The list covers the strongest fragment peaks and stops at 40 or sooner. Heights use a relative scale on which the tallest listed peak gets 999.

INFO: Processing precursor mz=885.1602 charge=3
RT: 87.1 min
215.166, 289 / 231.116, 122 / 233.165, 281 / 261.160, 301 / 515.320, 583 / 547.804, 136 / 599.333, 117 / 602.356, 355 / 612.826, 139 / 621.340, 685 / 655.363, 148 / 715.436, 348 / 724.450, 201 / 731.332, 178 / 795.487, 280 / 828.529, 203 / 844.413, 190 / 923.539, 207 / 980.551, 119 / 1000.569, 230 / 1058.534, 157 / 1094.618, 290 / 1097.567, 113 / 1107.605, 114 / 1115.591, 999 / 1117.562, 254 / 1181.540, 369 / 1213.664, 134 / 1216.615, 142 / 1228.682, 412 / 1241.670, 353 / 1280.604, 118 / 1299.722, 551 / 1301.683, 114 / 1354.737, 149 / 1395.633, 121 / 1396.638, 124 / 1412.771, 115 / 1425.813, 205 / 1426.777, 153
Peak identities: y5 515.32 | y6 602.36 | y7 715.44 | y8 828.53 | y10 1000.57 | y11 1115.59 | y12 1228.68 | y13 1299.72 | b6 724.45 | b7 795.49 | b8 923.54 | b9 980.55 | b10 1094.62 | b10^2 547.80 | b11 1241.67 | b11^2 621.34 | b12 1354.74 | b13 1425.81 | y11-H2O 1097.57 | b11-NH3^2 612.83 | internal FI-CO 233.17 | internal FI 261.16
Proposed peptides:
  LRLQNVAQGNFIALN[+0.9840]GDILSPLASK [99%]
Calculated monoisotopic mass: 2652.4599 Da
Explained intensity: 71%
Backbone bonds with an ion: 14 of 24
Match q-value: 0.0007
Stretches of unproven order: L1-V6, G16-D17, P21-K25

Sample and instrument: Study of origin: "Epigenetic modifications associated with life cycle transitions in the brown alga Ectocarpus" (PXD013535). Organism: Ectocarpus siliculosus. enzyme=trypsin. MS/MS on Q Exactive HF-X, fragmentation by HCD.